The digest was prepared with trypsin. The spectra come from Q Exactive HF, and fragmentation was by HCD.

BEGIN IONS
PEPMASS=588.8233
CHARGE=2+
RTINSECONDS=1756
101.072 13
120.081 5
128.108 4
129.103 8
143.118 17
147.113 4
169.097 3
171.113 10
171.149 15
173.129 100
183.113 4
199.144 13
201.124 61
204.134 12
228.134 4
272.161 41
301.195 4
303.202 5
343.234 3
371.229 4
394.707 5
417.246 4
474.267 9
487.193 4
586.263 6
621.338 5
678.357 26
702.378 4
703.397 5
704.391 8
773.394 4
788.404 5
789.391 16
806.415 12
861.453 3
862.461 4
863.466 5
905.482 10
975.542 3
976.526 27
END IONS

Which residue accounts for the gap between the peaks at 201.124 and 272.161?
The gap amounts to 71.037; the matching residue is alanine (A) at residue mass 71.037.

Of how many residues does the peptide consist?
Its length is 12 residues.

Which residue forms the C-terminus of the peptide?
The residue is lysine (K).

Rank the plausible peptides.
1) TVAVQGFGNVGK (confidence 99%)

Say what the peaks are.
Imm-Q (101.072); Imm-F (120.081); y1-H2O (129.103); int. VA-CO (143.118); y1 (147.113); int. VA (171.113); a2 (173.129); b2-H2O (183.113); b2 (201.124); y2 (204.134); int. VQ (228.134); b3 (272.161); y3 (303.202); a4 (343.234); b4 (371.229); y4 (417.246); y5 (474.267); y6 (621.338); y7 (678.357); y8-NH3 (789.391); y8 (806.415); y9 (905.482); y10 (976.526)

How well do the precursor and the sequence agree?
Referenced to the computed m/z of 588.8222, the error is +1.8 ppm.

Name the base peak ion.
m/z 173.129: a2, the first 2 residues (TV), charge 1+, minus CO.